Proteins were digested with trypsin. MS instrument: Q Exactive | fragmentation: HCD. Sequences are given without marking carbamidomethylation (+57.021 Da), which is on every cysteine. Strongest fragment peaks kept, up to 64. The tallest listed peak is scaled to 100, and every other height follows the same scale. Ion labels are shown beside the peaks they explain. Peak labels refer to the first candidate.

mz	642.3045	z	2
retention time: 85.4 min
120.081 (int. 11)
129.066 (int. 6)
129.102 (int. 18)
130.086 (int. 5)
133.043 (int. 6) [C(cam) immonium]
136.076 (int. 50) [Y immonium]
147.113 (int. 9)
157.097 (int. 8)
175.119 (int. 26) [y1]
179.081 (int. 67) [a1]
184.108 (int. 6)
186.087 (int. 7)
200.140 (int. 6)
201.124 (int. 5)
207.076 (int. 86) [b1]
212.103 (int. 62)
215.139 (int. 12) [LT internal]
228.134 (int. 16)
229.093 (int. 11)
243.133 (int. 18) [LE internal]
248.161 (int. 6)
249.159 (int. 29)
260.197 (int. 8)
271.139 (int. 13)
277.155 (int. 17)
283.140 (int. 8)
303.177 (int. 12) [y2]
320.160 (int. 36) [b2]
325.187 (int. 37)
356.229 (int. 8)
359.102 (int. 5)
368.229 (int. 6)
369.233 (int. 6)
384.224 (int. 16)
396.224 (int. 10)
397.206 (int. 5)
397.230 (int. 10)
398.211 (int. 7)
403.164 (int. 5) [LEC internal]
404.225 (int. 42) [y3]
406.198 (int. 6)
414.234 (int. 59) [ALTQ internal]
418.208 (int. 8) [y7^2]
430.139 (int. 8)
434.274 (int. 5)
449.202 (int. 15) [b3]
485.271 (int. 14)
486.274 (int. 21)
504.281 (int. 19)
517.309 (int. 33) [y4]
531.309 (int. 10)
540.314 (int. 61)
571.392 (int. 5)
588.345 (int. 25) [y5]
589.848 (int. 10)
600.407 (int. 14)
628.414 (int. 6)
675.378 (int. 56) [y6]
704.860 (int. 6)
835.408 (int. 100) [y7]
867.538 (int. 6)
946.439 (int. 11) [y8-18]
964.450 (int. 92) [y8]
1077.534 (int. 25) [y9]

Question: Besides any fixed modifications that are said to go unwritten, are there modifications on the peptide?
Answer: Affirmative: carbamylation on the N-terminus.

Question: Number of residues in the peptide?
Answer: 10 residues.

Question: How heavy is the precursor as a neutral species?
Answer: 1282.594 Da, found by subtracting 1.00728 from the m/z and multiplying the difference by 2.

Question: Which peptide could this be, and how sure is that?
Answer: (+43.01)-YLECSALTQR (good)